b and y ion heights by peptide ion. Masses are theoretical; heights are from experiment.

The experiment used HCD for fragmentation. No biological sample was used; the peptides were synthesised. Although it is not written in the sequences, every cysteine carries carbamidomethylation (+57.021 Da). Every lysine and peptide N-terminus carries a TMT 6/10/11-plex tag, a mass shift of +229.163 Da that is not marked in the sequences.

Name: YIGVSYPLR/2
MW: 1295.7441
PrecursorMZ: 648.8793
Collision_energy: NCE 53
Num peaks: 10
175.119 100 y1
288.203 5 y2
385.256 16 y3
393.234 86 b1
506.318 34 b2
548.319 7 y4
563.339 84 b3
662.407 28 b4
749.440 12 b5
791.441 3 y7

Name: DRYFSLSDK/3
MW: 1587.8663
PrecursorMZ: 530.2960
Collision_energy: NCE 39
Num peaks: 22
251.153 41 b2^2
289.671 4 y3^2
332.684 7 b3^2
345.197 23 b1
376.276 100 y1
406.219 6 b4^2
449.735 20 b5^2
491.303 42 y2
501.298 6 b2
506.277 10 b6^2
549.793 9 b7^2
578.335 99 y3
607.306 62 b8^2
622.845 17 y8^2
691.419 19 y4
778.451 16 y5
811.430 2 b4
898.462 4 b5
925.519 4 y6
1088.583 5 y7
1098.578 2 b7
1213.605 6 b8

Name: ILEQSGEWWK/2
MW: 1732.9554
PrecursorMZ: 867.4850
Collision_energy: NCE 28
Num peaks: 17
343.254 100 b1
376.276 75 y1
456.338 55 b2
562.355 52 y2
585.381 77 b3
713.440 45 b4
748.434 65 y3
800.472 24 b5
857.493 13 b6
877.477 10 y4
934.498 33 y5
986.536 57 b7
1021.530 36 y6
1149.589 42 y7
1172.615 31 b8
1278.632 29 y8
1391.716 47 y9

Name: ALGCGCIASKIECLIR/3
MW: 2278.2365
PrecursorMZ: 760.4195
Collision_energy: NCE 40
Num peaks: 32
175.119 100 y1
288.203 13 y2
301.207 80 b1
401.287 9 y3
414.291 41 b2
471.313 23 b3
561.318 42 y4
580.855 4 y7^2
624.371 12 y8^2
631.344 24 b4
659.889 13 y9^2
688.365 26 b5
690.360 20 y5
716.431 9 y10^2
795.449 14 b11^2
796.447 9 y11^2
803.444 23 y6
824.957 9 y12^2
848.396 49 b6
859.970 21 b12^2
904.973 12 y13^2
933.484 28 y14^2
939.986 13 b13^2
961.480 16 b7
990.026 18 y15^2
996.528 10 b14^2
1053.070 14 b15^2
1119.549 8 b9
1160.702 9 y7
1247.734 19 y8
1318.771 19 y9
1431.855 6 y10

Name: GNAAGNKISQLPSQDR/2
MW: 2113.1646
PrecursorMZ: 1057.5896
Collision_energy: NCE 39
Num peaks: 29
175.119 100 y1
287.192 25 b1
290.146 12 y2
401.235 56 b2
418.204 9 y3
472.272 48 b3
505.237 6 y4
543.309 32 b4
592.861 11 b8^2
600.330 17 b5
602.289 71 y5
636.377 20 b9^2
700.407 35 b10^2
700.907 15 y10^2
714.373 25 b6
715.373 35 y6
756.949 9 b11^2
786.439 4 y12^2
843.432 13 y7
914.497 15 y15^2
930.464 30 y8
1071.631 28 b7
1184.715 13 b8
1271.747 11 b9
1399.806 17 b10
1400.806 14 y10
1512.890 7 b11
1571.870 6 y12
1642.907 8 y13

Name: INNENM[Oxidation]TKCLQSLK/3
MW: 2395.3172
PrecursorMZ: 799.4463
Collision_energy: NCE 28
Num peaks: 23
343.254 88 b1
376.276 100 y1
457.297 31 b2
489.360 31 y2
571.340 19 b3
576.392 81 y3
667.915 88 y7^2
700.383 56 b4
704.450 62 y4
710.387 50 b8^2
718.439 56 y8^2
790.402 88 b9^2
791.957 12 y9^2
814.426 31 b5
817.534 56 y5
846.944 44 b10^2
848.978 25 y10^2
910.974 25 b11^2
913.499 25 y11^2
954.490 25 b12^2
977.565 38 y6
1011.032 19 b13^2
1027.542 62 y13^2

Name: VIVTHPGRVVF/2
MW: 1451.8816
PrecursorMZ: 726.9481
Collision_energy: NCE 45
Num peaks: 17
166.086 5 y1
329.239 100 b1
390.252 8 b5^2
442.323 66 b2
467.290 7 b7^2
520.324 4 y4
541.391 49 b3
545.340 12 b8^2
577.346 4 y5
642.439 50 b4
674.398 41 y6
779.498 8 b5
811.457 8 y7
912.505 8 y8
933.572 3 b7
1011.573 7 y9
1124.657 7 y10

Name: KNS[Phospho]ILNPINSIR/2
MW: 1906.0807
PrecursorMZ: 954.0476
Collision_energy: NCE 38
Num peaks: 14
175.119 100 y1
288.203 20 y2
375.235 23 y3
489.278 23 y4
587.428 55 b1
602.362 8 y5
604.844 24 b6^2
653.370 5 b7^2
699.415 91 y6
701.471 37 b2
810.450 4 b10^2
813.458 36 y7
926.542 21 y8
1039.626 32 y9

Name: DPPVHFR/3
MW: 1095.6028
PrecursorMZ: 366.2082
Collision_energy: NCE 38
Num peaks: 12
175.119 27 y1
230.127 13 y3^2
322.187 23 y2
328.187 4 y5^2
345.197 100 b1
376.714 2 y6^2
442.250 56 b2
459.246 31 y3
539.303 2 b3
558.315 10 y4
638.371 2 b4
655.367 11 y5

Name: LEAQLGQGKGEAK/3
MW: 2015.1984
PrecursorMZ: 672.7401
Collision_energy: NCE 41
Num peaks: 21
343.254 39 b1
376.276 100 y1
447.313 37 y2
472.297 70 b2
524.332 16 y6^2
543.334 38 b3
576.355 10 y3
616.872 25 y8^2
633.377 33 y4
671.393 58 b4
692.422 6 b9^2
737.443 10 y10^2
772.962 21 y11^2
784.477 21 b5
785.454 24 b11^2
837.483 15 y12^2
841.498 14 b6
969.557 11 b7
1026.578 10 b8
1047.656 12 y6
1232.736 16 y8

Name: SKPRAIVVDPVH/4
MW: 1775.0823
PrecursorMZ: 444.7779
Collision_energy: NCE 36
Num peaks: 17
156.077 77 y1
255.145 3 y2
309.876 3 b4^3
333.555 1 b5^3
337.734 3 b2^2
352.198 6 y3
371.250 3 b6^3
404.273 9 b7^3
437.296 7 b8^3
464.311 1 b4^2
475.638 100 b9^3
507.989 5 b10^3
556.371 4 b6^2
605.905 10 b7^2
655.440 4 b8^2
712.953 60 b9^2
761.479 1 b10^2

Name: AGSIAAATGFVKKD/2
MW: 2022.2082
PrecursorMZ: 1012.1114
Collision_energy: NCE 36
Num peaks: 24
301.207 36 b1
358.229 20 b2
445.261 88 b3
491.303 30 y2
558.345 78 b4
626.887 22 y7^2
629.382 100 b5
662.405 12 y8^2
700.419 78 b6
766.964 32 b12^2
771.456 61 b7
848.561 58 y3
862.011 23 y13^2
872.504 28 b8
945.593 91 b13^2
1076.594 23 b10
1151.719 51 y6
1175.662 15 b11
1252.767 34 y7
1323.804 34 y8
1394.841 52 y9
1465.878 43 y10
1532.920 17 b12
1723.015 19 y13